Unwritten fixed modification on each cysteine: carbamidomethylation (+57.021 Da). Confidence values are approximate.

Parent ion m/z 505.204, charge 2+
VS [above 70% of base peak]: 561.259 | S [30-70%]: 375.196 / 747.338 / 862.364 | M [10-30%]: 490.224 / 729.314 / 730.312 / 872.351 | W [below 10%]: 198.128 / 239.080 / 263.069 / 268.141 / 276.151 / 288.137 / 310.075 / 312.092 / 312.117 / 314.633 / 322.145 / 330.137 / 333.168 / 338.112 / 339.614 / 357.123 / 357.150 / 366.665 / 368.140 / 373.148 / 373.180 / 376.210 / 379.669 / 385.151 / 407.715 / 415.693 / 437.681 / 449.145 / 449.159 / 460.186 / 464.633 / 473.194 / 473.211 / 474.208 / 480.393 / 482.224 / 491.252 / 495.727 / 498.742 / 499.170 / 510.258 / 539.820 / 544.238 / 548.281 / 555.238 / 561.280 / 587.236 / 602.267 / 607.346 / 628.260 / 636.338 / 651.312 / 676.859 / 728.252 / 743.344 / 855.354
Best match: M[Oxidation]DWADAER
Match confidence: very strong, 99%
PTMs: oxidation on M1; Calculated mass: 1008.3971 Da; Cleavages seen: 5 of 7; Observed mass: 1008.393 Da; Order not fixed by the main ion series: A6-R8
Marked peaks:
263.069 → b2
373.148 → int(DWA)
375.196 → y3
385.151 → b3-64
449.145 → b3
473.194 → y4-17
490.224 → y4
544.238 → y5-17
561.259 → y5
730.312 → y6-17
747.338 → y6
862.364 → y7

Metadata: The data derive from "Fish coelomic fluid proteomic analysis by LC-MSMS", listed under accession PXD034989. Digest: trypsin. Mass spectrometer used: timsTOF Pro.